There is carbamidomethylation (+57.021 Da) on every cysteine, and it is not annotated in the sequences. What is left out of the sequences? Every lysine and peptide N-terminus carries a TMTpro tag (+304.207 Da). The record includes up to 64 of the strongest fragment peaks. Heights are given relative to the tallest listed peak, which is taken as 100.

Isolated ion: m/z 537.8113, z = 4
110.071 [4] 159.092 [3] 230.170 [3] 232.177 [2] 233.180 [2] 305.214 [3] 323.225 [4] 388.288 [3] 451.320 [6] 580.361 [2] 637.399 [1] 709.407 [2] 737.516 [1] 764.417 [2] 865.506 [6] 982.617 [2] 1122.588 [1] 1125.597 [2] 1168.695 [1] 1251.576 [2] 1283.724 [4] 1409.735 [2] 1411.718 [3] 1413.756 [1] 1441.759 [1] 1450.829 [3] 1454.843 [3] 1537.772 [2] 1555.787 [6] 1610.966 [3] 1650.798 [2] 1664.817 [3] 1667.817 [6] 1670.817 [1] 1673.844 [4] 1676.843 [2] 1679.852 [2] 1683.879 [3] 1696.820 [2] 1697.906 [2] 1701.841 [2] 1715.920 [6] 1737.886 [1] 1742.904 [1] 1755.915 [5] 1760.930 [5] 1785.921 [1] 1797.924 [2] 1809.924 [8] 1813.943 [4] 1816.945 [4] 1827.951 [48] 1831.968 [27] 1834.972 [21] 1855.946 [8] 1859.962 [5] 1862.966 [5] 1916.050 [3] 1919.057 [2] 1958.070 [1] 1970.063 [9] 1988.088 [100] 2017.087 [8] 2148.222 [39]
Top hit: KASSWN(deam)REEK (high, 90%)
Mods: deamidation on N6 | Formula: C76[13C]21H157N19[15N]6O28 | Calculated monoisotopic mass: 2147.2157 Da | Order taken from the database: A2-S4
Labelled peaks: 2148.222 (parent); 451.320 (y1); 865.506 (y4); 1283.724 (b6); 305.214 (tag ion); 1411.718 (y9); 159.092 (immonium W); 982.617 (b4); 580.361 (y2); 709.407 (y3); 1697.906 (b9); 737.516 (b1); 1168.695 (b5)

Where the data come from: Sample species: Rattus norvegicus. Conditions of this sample: material: hippocampus; time: aged (70 weeks old at start); tmt mix: ethanol gavage and water gavage rats; fraction: 8. Cleaved with trypsin. Instrument for these spectra: Q Exactive HF.